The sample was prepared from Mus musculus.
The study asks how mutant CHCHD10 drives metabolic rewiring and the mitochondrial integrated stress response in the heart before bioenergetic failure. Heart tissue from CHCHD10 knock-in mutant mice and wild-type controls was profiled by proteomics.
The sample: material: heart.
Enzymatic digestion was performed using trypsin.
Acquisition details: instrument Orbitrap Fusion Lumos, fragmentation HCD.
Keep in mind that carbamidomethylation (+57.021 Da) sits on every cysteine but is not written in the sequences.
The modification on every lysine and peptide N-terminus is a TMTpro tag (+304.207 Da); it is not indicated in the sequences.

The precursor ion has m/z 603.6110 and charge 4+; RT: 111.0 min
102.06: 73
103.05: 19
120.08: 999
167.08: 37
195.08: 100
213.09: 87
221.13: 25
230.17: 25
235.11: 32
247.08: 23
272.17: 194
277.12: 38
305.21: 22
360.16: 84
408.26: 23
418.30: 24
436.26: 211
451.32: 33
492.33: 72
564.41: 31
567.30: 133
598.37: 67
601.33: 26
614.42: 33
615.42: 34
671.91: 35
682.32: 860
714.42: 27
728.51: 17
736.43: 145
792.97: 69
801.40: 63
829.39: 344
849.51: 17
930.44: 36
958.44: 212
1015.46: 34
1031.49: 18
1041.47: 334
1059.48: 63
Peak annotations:
ion	m/z
Imm-E	102.06
Imm-F	120.08
y(2)+	272.17
whole tag	305.21
internal PDF	360.16
b(3)++	492.33
b(5)++	598.37
y(5)+	601.33
b(6)++	671.91
y(6)+	714.42
b(7)++	736.43
b(8)++	792.97
b(9)++	849.51
What it could be:
1. FKVPDFELLLLTDPR (confidence 99%)
Modifications: only the fixed ones | Formula: C102[13C]14H185N21[15N]4O29 | Matched intensity: 39% | Cleavages seen: 8 of 14 | From protein: Myozenin-2 (Myoz2, Q9JJW5) | Species: Mus musculus | Residues whose order the peaks leave open: F1-V3, P4-D5, L11-D13, P14-R15